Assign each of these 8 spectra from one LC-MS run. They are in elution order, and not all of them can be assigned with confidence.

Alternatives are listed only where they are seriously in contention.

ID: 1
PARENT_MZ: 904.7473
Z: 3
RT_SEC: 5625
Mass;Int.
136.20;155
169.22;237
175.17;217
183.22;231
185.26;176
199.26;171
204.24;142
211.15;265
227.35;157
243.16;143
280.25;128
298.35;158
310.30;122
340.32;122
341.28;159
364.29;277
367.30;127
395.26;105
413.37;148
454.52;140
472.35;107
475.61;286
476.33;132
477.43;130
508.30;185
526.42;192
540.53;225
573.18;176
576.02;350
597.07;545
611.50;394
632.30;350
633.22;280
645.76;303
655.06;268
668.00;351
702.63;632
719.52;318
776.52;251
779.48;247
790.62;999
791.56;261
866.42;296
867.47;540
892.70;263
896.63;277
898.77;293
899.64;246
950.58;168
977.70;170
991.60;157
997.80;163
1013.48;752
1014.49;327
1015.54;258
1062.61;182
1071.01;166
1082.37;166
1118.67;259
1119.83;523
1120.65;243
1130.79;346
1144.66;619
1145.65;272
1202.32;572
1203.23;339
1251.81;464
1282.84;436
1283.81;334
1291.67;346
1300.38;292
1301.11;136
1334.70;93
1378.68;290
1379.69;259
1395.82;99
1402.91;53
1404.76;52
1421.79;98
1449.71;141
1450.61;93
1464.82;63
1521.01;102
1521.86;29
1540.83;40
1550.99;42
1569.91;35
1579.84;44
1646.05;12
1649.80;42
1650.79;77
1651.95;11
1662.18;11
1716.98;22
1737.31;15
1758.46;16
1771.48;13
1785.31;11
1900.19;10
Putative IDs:
1. IPVGSPFDHLEAASFMFNDC[+57.0215]LC[+57.0215]GK (99%)
Chemical formula: C120H178N30O36S3
Calculated monoisotopic mass: 2711.2182 Da
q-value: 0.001
Marked peaks:
* 183.22 = a2
* 204.24 = y2
* 211.15 = b2
* 310.30 = b3
* 364.29 = y3
* 367.30 = b4
* 454.52 = b5
* 597.07 = b11²⁺
* 632.30 = b12²⁺
* 668.00 = b13²⁺
* 702.63 = b14-H2O²⁺
* 866.42 = y7
* 867.47 = y23³⁺
* 950.58 = b9
* 1013.48 = y8
* 1014.49 = y8 iso1
* 1118.67 = b20²⁺
* 1144.66 = y9
* 1145.65 = y9 iso1
* 1202.32 = y21²⁺
* 1251.81 = y22²⁺
* 1291.67 = y10
* 1300.38 = y23²⁺
* 1334.70 = b13
* 1378.68 = y11
* 1379.69 = y11 iso1
* 1421.79 = b14
* 1449.71 = y12
* 1450.61 = y12 iso1
* 1540.83 = a15
* 1550.99 = b15-H2O
* 1649.80 = y14

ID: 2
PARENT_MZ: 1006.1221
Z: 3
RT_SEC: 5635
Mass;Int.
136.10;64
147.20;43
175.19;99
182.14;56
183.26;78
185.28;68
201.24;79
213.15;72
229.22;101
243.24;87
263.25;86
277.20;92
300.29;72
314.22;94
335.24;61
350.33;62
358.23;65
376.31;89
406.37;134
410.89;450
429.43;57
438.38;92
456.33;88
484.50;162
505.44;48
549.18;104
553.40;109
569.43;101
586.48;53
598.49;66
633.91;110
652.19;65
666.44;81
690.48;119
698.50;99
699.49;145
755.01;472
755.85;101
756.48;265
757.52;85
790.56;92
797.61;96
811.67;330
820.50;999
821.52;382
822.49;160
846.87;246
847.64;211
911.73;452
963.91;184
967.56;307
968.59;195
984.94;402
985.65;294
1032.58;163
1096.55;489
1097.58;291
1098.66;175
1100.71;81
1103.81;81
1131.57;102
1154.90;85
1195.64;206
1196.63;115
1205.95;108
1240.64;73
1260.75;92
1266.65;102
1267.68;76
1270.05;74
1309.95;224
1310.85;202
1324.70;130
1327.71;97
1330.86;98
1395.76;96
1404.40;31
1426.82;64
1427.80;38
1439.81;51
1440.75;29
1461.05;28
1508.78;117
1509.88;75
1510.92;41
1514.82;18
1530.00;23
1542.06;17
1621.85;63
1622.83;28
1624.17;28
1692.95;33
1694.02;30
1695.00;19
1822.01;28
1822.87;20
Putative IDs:
1. DM[+15.9949]SQADFGRLELELAEVEMPGLM[+31.9898]AC[+57.0215]R (65%)
2. DM[+15.9949]SQADFGRLELELAEVEM[+31.9898]PGLMAC[+57.0215]R (20%)
Marked peaks (top candidate):
* 175.19 = y1
* 263.25 = b2
* 335.24 = y2
* 350.33 = b3
* 406.37 = y3
* 484.50 = y8²⁺
* 549.18 = b5 or y9²⁺
* 569.43 = y4 or b10²⁺
* 598.49 = y10²⁺
* 633.91 = b11²⁺
* 690.48 = b12²⁺
* 698.50 = y12²⁺
* 755.01 = y13²⁺ or b13²⁺
* 811.67 = b14²⁺
* 911.73 = b16²⁺
* 967.56 = y8
* 968.59 = y8 iso1
* 1096.55 = y9
* 1097.58 = y9 iso1
* 1103.81 = y19²⁺
* 1195.64 = y10
* 1196.63 = y10 iso1
* 1266.65 = b11
* 1267.68 = b11 iso1
* 1324.70 = y11
* 1395.76 = y12
* 1508.78 = y13 or b13
* 1621.85 = b14
* 1622.83 = b14 iso1
* 1692.95 = b15
* 1694.02 = b15 iso1
* 1822.01 = b16
* 1822.87 = b16 iso1

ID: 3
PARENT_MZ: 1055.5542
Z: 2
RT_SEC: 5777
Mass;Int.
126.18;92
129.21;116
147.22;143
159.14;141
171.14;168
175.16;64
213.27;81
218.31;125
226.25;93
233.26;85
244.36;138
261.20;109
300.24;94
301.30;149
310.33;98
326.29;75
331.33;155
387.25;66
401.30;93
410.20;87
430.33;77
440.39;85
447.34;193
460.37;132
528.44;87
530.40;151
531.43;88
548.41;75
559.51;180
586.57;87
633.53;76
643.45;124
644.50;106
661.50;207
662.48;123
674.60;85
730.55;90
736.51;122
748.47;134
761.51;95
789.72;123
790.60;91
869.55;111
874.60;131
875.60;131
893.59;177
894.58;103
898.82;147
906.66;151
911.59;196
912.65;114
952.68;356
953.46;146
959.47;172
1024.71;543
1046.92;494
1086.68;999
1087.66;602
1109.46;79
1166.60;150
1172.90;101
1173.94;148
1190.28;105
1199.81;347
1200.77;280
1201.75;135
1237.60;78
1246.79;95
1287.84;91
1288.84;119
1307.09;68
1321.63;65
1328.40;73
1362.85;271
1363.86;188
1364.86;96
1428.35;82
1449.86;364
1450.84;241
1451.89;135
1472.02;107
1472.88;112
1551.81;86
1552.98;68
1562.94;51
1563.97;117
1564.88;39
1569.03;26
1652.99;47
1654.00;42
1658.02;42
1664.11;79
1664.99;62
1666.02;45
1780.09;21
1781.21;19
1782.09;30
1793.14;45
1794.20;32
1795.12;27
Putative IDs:
1. [+42.0106]-KFETLSYLPDLSDVELAK (90%)
Chemical formula: C97H152N20O32
Calculated monoisotopic mass: 2109.0882 Da
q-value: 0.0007
Marked peaks:
* 129.21 = y1-H2O
* 147.22 = y1
* 171.14 = b1
* 218.31 = y2
* 300.24 = b2-H2O
* 301.30 = b2-NH3
* 331.33 = y3
* 430.33 = b3-NH3
* 447.34 = b3
* 460.37 = y4
* 530.40 = b4-H2O
* 548.41 = b4
* 559.51 = y5
* 633.53 = a5
* 643.45 = b5-H2O
* 661.50 = b5
* 674.60 = y6
* 730.55 = b6-H2O
* 748.47 = b6
* 761.51 = y7
* 874.60 = y8
* 893.59 = b7-H2O
* 911.59 = b7
* 912.65 = b7 iso1
* 1024.71 = b8
* 1046.92 = parent-H2O²⁺
* 1086.68 = y10
* 1087.66 = y10 iso1
* 1199.81 = y11
* 1200.77 = y11 iso1
* 1362.85 = y12
* 1363.86 = y12 iso1
* 1449.86 = y13
* 1450.84 = y13 iso1
* 1551.81 = b13
* 1552.98 = b13 iso1
* 1562.94 = y14
* 1664.11 = y15
* 1664.99 = y15 iso1
* 1780.09 = b15
* 1781.21 = b15 iso1
* 1793.14 = y16
* 1794.20 = y16 iso1

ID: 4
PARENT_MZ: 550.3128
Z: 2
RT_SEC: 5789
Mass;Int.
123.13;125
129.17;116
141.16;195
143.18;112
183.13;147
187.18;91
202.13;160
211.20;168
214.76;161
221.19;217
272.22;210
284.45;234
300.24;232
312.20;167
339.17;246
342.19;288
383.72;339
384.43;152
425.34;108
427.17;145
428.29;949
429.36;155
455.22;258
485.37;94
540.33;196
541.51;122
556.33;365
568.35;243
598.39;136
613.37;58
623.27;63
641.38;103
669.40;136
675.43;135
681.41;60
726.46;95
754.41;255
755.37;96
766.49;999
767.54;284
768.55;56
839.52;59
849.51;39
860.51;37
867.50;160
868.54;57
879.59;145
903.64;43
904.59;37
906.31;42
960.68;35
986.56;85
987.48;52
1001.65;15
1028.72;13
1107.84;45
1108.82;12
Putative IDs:
1. [+26.0157]-LGDIMGLLNK (40%)
Marked peaks:
* 129.17 = y1-H2O
* 312.20 = b3
* 425.34 = b4
* 556.33 = b5
* 613.37 = b6
* 675.43 = y6
* 726.46 = b7
* 839.52 = b8
* 903.64 = y8
* 960.68 = y9

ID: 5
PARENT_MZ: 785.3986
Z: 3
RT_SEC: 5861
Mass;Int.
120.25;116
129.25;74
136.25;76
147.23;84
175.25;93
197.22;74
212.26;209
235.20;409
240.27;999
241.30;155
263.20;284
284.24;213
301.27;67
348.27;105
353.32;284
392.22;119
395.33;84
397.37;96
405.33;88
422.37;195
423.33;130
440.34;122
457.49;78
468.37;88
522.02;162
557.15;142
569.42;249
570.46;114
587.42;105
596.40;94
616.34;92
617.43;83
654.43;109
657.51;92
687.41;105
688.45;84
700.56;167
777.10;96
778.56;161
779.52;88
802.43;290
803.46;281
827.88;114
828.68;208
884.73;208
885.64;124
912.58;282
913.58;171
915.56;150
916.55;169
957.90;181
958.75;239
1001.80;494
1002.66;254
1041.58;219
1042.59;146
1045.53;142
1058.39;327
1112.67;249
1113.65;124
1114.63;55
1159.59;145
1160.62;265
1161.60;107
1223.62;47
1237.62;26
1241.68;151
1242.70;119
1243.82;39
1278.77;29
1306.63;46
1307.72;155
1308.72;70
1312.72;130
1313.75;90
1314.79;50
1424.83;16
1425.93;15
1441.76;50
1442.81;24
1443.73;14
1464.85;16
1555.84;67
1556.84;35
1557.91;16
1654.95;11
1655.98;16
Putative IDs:
1. [+26.0157]-VNISFIVNEAEAEGC[+57.0215]VQALHK (90%)
Calculated monoisotopic mass: 2353.1736 Da
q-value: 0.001
Protein match: Aspartokinase 1, chloroplastic (AK1, Q9LYU8)
Residues: 519-539
Marked peaks:
* 120.25 = immonium F
* 129.25 = y1-H2O
* 147.23 = y1
* 212.26 = a2
* 240.27 = b2
* 284.24 = y2
* 348.27 = y6²⁺
* 353.32 = b3
* 397.37 = y3
* 422.37 = b4-H2O
* 440.34 = b4
* 468.37 = y4
* 569.42 = b5-H2O
* 570.46 = b5-H2O iso1
* 587.42 = b5
* 596.40 = y5
* 700.56 = b6
* 778.56 = y14²⁺
* 827.88 = y15²⁺
* 884.73 = y16²⁺
* 912.58 = y8
* 1001.80 = y18²⁺
* 1041.58 = y9
* 1058.39 = y19²⁺
* 1112.67 = y10
* 1223.62 = y11-H2O
* 1241.68 = y11
* 1312.72 = y12
* 1441.76 = y13
* 1555.84 = y14
* 1556.84 = y14 iso1
* 1654.95 = y15

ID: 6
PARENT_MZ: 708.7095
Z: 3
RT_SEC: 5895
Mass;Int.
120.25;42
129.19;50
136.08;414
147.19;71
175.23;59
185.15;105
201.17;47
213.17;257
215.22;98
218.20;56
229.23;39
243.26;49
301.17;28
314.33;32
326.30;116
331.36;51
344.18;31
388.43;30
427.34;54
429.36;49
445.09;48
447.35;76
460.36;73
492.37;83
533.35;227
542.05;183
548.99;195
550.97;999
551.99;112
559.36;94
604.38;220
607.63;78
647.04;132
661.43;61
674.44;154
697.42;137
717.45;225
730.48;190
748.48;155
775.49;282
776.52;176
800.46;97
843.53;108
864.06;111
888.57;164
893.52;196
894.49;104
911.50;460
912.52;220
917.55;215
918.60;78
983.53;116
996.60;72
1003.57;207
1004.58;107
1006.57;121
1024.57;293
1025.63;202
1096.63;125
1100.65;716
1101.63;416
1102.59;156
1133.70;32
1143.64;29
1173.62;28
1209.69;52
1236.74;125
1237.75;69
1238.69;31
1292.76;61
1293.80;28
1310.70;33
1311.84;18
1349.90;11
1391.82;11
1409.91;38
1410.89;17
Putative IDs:
1. [+42.0106]-KFETLSYLPDLTDVELAK (75%)
Marked peaks:
* 120.25 = immonium F
* 129.19 = y1-H2O
* 136.08 = immonium Y
* 147.19 = y1
* 201.17 = y2-NH3
* 218.20 = y2
* 301.17 = b2-NH3
* 314.33 = y3-NH3
* 388.43 = y7²⁺
* 429.36 = b3-H2O
* 447.35 = b3
* 460.36 = y4
* 542.05 = y10-H2O²⁺
* 550.97 = y10²⁺
* 559.36 = y5
* 607.63 = y11²⁺
* 661.43 = b5
* 674.44 = y6
* 730.48 = b6-H2O
* 748.48 = b6
* 775.49 = y7
* 776.52 = y7 iso1
* 888.57 = y8
* 893.52 = b7-H2O
* 911.50 = b7
* 912.52 = b7 iso1
* 996.60 = a8
* 1003.57 = y9
* 1004.58 = y9 iso1
* 1006.57 = b8-H2O
* 1024.57 = b8
* 1025.63 = b8 iso1
* 1100.65 = y10
* 1101.63 = y10 iso1
* 1236.74 = b10
* 1237.75 = b10 iso1
* 1349.90 = b11

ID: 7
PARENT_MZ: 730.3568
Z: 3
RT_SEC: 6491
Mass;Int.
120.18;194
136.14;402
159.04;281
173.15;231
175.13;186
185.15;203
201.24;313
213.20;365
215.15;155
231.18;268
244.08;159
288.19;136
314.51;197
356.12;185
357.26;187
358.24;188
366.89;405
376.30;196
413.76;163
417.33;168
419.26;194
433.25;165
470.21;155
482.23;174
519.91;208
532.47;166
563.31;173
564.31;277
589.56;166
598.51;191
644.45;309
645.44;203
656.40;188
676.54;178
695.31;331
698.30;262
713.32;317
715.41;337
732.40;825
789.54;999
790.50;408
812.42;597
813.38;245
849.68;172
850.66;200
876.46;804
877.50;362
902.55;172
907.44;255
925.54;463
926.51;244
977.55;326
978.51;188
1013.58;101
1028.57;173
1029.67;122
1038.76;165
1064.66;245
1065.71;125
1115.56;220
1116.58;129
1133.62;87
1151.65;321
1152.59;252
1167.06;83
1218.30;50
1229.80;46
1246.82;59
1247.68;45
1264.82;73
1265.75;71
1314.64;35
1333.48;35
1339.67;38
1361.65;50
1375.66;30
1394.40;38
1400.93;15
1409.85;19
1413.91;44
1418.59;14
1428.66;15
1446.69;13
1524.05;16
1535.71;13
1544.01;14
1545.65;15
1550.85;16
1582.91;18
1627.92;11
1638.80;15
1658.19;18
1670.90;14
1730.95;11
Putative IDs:
1. [+42.0106]-TSYGFDVLLSSTSGPAFNAGR (85%)
Chemical formula: C97H145N25O33
Calculated monoisotopic mass: 2188.0437 Da
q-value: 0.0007
Marked peaks:
* 120.18 = immonium F
* 136.14 = immonium Y
* 175.13 = y1
* 213.20 = b2-H2O
* 215.15 = y2-NH3
* 231.18 = b2
* 357.26 = b6²⁺
* 366.89 = y7²⁺
* 376.30 = b3-H2O
* 417.33 = y4
* 433.25 = b4-H2O
* 519.91 = b9²⁺
* 563.31 = b10²⁺
* 564.31 = y5
* 695.31 = b6-H2O
* 713.32 = b6
* 715.41 = y7-NH3
* 732.40 = y7
* 789.54 = y8
* 790.50 = y8 iso1
* 812.42 = b7
* 813.38 = b7 iso1
* 876.46 = y9
* 877.50 = y9 iso1
* 907.44 = b8-H2O
* 925.54 = b8
* 926.51 = b8 iso1
* 977.55 = y10
* 978.51 = y10 iso1
* 1064.66 = y11
* 1065.71 = y11 iso1
* 1133.62 = y12-H2O
* 1151.65 = y12
* 1152.59 = y12 iso1
* 1246.82 = y13-H2O
* 1264.82 = y13
* 1265.75 = y13 iso1

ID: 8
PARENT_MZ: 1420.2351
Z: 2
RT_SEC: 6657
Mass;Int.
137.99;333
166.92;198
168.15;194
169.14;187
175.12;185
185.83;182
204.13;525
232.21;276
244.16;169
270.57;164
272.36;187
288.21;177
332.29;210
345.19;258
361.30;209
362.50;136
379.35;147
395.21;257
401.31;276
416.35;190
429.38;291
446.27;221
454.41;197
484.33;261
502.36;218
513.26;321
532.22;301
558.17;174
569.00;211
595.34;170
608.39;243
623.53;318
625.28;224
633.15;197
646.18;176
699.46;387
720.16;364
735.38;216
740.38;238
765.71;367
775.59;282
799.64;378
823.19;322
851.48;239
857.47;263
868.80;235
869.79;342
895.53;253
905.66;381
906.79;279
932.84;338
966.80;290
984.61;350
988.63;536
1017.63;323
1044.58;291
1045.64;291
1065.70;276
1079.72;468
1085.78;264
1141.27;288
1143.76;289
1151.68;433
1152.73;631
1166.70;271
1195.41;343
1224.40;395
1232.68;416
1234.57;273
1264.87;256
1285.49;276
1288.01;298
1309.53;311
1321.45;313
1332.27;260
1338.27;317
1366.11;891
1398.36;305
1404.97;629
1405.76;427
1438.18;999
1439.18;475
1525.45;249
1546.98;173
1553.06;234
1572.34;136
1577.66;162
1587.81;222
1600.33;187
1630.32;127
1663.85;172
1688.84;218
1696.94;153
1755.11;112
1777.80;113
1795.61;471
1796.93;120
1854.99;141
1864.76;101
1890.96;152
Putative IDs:
1. TADLTGSDGIISESSPGVFVQGLLVYGR as its M+1 isotope (90%)
Chemical formula: C125H200N32O43
Calculated monoisotopic mass: 2837.4447 Da
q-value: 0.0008
Marked peaks:
* 175.12 = y1
* 232.21 = y2
* 288.21 = b3
* 395.21 = y3
* 401.31 = b4
* 484.33 = b5-H2O
* 502.36 = b5
* 646.18 = b7
* 905.66 = y8
* 906.79 = y8 iso1
* 1044.58 = b11
* 1151.68 = y10
* 1232.68 = y11-H2O or a13
* 1404.97 = y13
* 1890.96 = y18-NH3

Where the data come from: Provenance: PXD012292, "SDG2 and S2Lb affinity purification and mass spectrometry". Species sampled: Arabidopsis thaliana. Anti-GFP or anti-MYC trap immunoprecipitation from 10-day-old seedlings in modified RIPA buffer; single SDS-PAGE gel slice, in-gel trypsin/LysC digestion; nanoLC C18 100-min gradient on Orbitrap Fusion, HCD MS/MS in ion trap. Experimental condition: material: seedlings; time: 10 days old. The digest was prepared with trypsin. The instrument used was Orbitrap Fusion. Low-resolution MS/MS; allow 0.5 m/z on fragment masses.